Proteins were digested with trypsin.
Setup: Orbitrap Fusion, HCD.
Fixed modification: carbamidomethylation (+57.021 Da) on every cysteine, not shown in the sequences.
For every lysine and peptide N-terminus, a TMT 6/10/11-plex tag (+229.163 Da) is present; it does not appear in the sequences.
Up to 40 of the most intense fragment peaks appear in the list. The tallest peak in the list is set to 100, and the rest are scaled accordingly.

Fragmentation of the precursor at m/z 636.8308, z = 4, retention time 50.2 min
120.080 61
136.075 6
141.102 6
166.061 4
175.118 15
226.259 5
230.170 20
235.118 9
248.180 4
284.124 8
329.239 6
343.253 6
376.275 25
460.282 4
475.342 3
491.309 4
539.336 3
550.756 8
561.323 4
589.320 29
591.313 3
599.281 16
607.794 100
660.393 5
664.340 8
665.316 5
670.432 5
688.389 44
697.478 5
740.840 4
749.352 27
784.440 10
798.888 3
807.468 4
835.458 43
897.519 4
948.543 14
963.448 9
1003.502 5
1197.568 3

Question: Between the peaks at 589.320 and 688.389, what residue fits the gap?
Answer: The distance between the peaks is 99.069, which fits the residue mass of valine (V), 99.068.

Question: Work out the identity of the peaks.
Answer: y1 at 175.118, y5 at 664.340, y9++ at 607.794, y12++ at 749.352, y13++ at 798.888, b1 at 329.239, b2 at 460.282, b3 at 589.320, b4 at 688.389, b5 at 835.458, b6 at 948.543, y7-NH3 at 963.448, y8-NH3++ at 550.756, y9-NH3 at 1197.568, y9-NH3++ at 599.281, y12-NH3++ at 740.840, a3 at 561.323, a4 at 660.393, a5 at 807.468, int. PH at 235.118, int. PAD at 284.124, immonium F at 120.080, immonium Y at 136.075, intact tag at 230.170

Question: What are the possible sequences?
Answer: VMEVFLVPADPHCRPTQYR, confident, 99%